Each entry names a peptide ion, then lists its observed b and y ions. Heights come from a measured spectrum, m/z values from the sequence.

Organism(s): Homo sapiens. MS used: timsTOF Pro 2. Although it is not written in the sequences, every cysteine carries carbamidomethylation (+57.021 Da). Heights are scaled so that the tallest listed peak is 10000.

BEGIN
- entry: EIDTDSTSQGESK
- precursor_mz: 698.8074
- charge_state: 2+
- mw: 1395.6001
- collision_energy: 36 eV
peak_mz|rel. int.|annotation
358.161|10000|b3
548.267|7842|y5
823.379|7646|y8
635.299|7549|y6
736.347|7256|y7
938.406|7158|y9
574.235|6177|b5
1039.454|6079|y10
762.315|4412|b7
420.209|4314|y4
1154.481|2255|y11
END

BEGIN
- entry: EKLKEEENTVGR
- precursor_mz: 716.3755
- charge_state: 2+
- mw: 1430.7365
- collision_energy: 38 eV
peak_mz|rel. int.|annotation
933.427|10000|y8
1174.606|9858|y10
371.229|6714|b3
1061.522|6284|y9
1257.632|5859|b11
628.366|5430|b5
1200.611|1714|b10
499.324|1428|b4
END

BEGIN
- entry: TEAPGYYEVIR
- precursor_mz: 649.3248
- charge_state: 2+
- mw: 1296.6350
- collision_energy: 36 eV
peak_mz|rel. int.|annotation
516.314|10000|y4
996.515|9863|y8
231.098|9727|b2
1067.552|9727|y9
842.441|9316|y6
679.377|9180|y5
899.462|1233|y7
END

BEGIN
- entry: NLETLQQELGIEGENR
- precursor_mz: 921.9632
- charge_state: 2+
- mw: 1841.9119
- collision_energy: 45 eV
peak_mz|rel. int.|annotation
604.269|10000|y5
475.226|9590|y4
774.374|9175|y7
1385.702|8247|y12
1126.574|7837|b10
1486.750|7837|y13
887.458|7627|y8
458.225|6802|b4
418.204|6392|y3
1069.552|6392|b9
1368.701|6289|b12
1554.765|6084|b14
571.309|5771|b5
699.367|5771|b6
827.426|5771|b7
1272.618|5669|y11
1144.559|5566|y10
228.134|5259|b2
717.353|3711|y6
1016.501|3401|y9
1615.792|2578|y14
956.468|1959|b8
1239.658|1031|b11
END

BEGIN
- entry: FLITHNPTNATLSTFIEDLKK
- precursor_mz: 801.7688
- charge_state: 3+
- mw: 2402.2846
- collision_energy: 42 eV
peak_mz|rel. int.|annotation
555.291|10000|b10^2
497.284|7861|y8^2
540.800|7559|y9^2
1038.537|6870|b9
1193.678|6411|y10
503.319|6108|y4
632.361|6108|y5
647.866|6030|y11^2
892.514|6030|y7
745.445|5498|y6
896.478|5498|y16^2
374.244|5342|b3
1323.706|5342|b12
1294.725|5269|y11
597.342|4580|y10^2
519.772|4275|b9^2
605.814|4275|b11^2
924.494|4275|b8
1080.594|3894|y9
1109.574|3894|b10
726.393|3816|b6
412.227|2976|b7^2
993.562|2825|y8
1210.621|1375|b11
388.292|687|y3
1410.738|687|b13
END

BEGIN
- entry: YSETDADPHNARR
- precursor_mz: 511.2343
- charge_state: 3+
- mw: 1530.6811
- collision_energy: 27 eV
peak_mz|rel. int.|annotation
684.816|10000|y12^2
375.710|8379|y6^2
641.300|5869|y11^2
576.779|4900|y10^2
327.183|3643|y5^2
433.223|3359|y7^2
468.742|2671|y8^2
380.145|2469|b3
750.412|2349|y6
251.103|2307|b2
516.300|2227|y4
782.284|2227|b7
526.255|2146|y9^2
1152.550|364|y10
END

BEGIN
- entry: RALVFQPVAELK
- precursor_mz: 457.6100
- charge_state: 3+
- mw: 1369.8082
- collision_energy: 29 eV
peak_mz|rel. int.|annotation
440.298|10000|b4
460.277|7656|y4
260.197|7119|y2
587.366|6665|b5
784.456|4775|y7
656.398|4685|y6
715.425|4324|b6
END

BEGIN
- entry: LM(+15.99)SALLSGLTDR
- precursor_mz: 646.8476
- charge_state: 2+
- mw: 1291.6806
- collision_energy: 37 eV
peak_mz|rel. int.|annotation
874.499|10000|y8
648.331|4944|y6
761.415|4033|y7
504.278|3921|y4
532.280|3467|b5
561.299|3467|y5
419.196|3296|b4
1032.568|3296|y10
1179.604|2842|y11
945.536|2329|y9
902.502|1193|b9
1118.576|739|b11
END

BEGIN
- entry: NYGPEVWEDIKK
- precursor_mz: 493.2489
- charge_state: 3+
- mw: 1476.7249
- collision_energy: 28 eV
peak_mz|rel. int.|annotation
278.114|10000|b2
316.684|8076|y5^2
572.306|7241|y9^2
917.509|6284|y7
632.361|6025|y5
409.724|5449|y6^2
388.292|4871|y3
818.441|4744|y6
503.319|4038|y4
1046.552|2886|y8
END

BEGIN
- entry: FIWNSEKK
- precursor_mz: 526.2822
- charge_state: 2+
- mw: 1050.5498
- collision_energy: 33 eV
peak_mz|rel. int.|annotation
605.325|10000|y5
791.405|7144|y6
648.314|4370|b5
447.239|3486|b3
905.452|3276|b7
275.208|2983|y2
491.282|2732|y4
904.489|1891|y7
END